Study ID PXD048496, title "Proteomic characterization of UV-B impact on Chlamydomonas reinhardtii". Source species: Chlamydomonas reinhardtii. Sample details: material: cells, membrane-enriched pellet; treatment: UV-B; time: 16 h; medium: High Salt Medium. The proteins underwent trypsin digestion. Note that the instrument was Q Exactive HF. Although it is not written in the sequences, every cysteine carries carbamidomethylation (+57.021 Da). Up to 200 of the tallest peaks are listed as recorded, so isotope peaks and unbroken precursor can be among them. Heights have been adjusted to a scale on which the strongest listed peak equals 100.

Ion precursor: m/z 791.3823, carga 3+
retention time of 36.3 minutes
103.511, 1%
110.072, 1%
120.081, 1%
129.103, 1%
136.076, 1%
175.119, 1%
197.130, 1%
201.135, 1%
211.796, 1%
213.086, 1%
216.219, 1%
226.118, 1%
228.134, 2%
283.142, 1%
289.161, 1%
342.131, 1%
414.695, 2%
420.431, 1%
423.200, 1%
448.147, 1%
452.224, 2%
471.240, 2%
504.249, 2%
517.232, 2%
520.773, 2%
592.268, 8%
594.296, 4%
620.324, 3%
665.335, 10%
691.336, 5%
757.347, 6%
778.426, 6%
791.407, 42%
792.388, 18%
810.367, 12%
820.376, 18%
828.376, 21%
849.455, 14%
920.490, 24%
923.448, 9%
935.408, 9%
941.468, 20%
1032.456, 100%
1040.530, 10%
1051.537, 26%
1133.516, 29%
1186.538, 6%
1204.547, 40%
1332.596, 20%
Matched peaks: [(175.119, "y(1)"), (289.161, "y(2)"), (592.268, "y(5)"), (691.336, "y(6)"), (820.376, "y(7)"), (935.408, "y(8)"), (1032.456, "y(9)"), (1133.516, "y(10)"), (1204.547, "y(11)"), (1332.596, "y(12)"), (757.347, "b(7)"), (828.376, "b(8)"), (414.695, "b(8)++"), (941.468, "b(9)"), (471.240, "b(9)++"), (1040.530, "b(10)"), (520.773, "b(10)++"), (620.324, "b(12)++"), (1186.538, "y(11)-H2O"), (810.367, "b(8)-H2O"), (923.448, "b(9)-H2O"), (213.086, "internal PD"), (228.134, "internal VQ"), (342.131, "internal PDE")]
Best match: [Formyl]-NNKGSVEAIVQATPDEVSSENR - 0.85; other - 0.15
Elemental formula: C96H158N30O40 | Matched intensity: 68% | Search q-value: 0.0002 | From protein: Chlorophyll a-b binding protein CP29 (Lhcb4, Q93WD2) | Location: 99-120 | Species: Chlamydomonas reinhardtii | Observed mass: 2371.125 Da